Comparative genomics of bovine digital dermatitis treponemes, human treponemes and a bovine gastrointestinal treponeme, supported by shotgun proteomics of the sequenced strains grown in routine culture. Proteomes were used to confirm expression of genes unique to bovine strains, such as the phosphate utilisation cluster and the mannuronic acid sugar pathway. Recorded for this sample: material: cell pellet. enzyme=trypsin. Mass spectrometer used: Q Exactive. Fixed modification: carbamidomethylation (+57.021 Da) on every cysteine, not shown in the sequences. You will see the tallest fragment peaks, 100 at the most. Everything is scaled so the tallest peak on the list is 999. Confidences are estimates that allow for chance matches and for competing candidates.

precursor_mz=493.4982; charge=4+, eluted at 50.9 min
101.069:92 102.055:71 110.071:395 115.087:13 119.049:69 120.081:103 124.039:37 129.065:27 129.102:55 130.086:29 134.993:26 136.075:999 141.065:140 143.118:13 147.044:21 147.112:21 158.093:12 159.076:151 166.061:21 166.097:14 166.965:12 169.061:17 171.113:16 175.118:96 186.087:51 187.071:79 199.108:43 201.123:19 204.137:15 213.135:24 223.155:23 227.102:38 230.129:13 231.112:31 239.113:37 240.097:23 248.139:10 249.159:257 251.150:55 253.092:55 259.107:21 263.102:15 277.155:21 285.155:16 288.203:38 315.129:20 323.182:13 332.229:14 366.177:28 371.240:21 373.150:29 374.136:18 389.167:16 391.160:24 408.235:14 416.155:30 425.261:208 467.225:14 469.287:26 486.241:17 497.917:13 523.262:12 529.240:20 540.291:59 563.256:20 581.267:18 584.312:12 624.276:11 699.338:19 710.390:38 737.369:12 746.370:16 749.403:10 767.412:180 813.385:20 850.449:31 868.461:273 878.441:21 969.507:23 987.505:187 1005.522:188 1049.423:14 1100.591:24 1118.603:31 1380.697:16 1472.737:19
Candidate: YLGEQFDIHTGGIDHIR (confidence 0.99)
Mods: none
Formula: C88H131N25O27
Theoretical neutral mass: 1969.9646 Da
Explained intensity: 80%
Backbone bonds with an ion: 11 of 16
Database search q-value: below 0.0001
From protein: Cysteine--tRNA ligase (cysS, A0AA87TGE6)
Peak assignments: 175.118: y1, 288.203: y2, 425.261: y3, 213.135: y3++, 540.291: y4, 710.390: y6, 767.412: y7, 868.461: y8, 1005.522: y9, 1118.603: y10, 1380.697: y12, 277.155: b2, 158.093: y1-NH3, 408.235: y3-NH3, 523.262: y4-NH3, 749.403: y7-H2O, 850.449: y8-H2O, 987.505: y9-H2O, 1100.591: y10-H2O, 746.370: y13-NH3++, 249.159: a2, 141.065: internal-TG-H2O, 143.118: internal-LG-CO, 159.076: internal-TG, 169.061: internal-GE-H2O, 171.113: internal-LG, 187.071: internal-GE, 223.155: internal-IH-CO, 239.113: internal-HT, 251.150: internal-IH, 253.092: internal-DH, 263.102: internal-FD, 315.129: internal-GEQ, 366.177: internal-DIH, 391.160: internal-QFD, 467.225: internal-DIHT, 101.069: Imm-Q, 102.055: Imm-E, 110.071: Imm-H, 120.081: Imm-F, 136.075: Imm-Y